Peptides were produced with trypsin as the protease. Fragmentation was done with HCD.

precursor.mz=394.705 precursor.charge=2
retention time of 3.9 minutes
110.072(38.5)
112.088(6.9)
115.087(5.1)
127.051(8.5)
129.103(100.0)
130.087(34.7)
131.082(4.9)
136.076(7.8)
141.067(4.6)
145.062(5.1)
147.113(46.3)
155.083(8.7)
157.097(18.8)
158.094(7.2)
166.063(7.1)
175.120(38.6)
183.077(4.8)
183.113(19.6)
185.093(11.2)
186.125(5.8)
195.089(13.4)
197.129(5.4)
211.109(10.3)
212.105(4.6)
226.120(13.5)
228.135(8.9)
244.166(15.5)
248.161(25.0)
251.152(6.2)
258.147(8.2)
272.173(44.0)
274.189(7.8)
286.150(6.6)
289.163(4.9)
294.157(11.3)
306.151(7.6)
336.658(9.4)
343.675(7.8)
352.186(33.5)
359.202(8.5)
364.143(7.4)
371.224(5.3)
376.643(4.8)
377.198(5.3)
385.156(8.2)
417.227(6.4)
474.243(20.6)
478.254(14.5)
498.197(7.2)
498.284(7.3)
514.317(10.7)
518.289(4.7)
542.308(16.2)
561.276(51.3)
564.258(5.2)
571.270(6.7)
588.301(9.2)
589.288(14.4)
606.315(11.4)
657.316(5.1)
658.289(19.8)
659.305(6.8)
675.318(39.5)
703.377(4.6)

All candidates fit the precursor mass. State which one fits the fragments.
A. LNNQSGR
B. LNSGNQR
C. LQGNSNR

The peptide is LNSGNQR (B).

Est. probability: 0.99
Fragment annotation: y5 at 561.276, y6 at 675.318, y1 at 175.120, y4 at 474.243, y6-NH3 at 658.289, b2-NH3 at 211.109, b2 at 228.135, y1-NH3 at 158.094, immonium R-NH3 at 112.088, y2-NH3 at 286.150, y3 at 417.227, y6-H2O at 657.316